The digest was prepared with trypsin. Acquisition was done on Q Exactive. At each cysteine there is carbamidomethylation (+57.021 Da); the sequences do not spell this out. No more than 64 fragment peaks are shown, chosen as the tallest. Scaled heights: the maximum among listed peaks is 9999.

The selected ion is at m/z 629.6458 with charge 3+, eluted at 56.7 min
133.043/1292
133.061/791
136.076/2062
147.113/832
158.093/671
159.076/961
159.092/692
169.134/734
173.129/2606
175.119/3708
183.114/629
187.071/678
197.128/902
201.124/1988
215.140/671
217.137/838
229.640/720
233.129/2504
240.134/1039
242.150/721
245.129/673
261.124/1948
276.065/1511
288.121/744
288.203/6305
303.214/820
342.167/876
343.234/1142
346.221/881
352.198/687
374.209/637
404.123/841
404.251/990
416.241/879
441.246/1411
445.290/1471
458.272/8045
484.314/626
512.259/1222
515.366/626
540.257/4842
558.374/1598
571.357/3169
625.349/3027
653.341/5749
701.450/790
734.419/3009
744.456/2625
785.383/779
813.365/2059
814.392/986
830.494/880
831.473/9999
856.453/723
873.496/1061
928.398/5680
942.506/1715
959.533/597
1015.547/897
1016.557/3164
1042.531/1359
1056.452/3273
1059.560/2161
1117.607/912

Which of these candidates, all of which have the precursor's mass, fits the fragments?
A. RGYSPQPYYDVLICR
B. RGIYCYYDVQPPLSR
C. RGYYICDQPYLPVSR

C, which is RGYYICDQPYLPVSR.

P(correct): 0.99
Ion assignments: 133.043 = imm(C(cam)), 136.076 = imm(Y), 158.093 = y1-NH3, 169.134 = PV-CO internal, 175.119 = y1, 197.128 = PV internal, 229.640 = y4²⁺, 233.129 = PY-CO internal, 261.124 = PY internal, 276.065 = CD internal, 374.209 = PYL internal, 404.123 = CDQ internal, 416.241 = y7²⁺, 441.246 = y4-NH3, 458.272 = y4, 512.259 = a4, 540.257 = b4, 571.357 = y5, 625.349 = a5, 653.341 = b5, 734.419 = y6, 813.365 = b6, 831.473 = y7, 928.398 = b7, 942.506 = y8-NH3, 959.533 = y8, 1056.452 = b8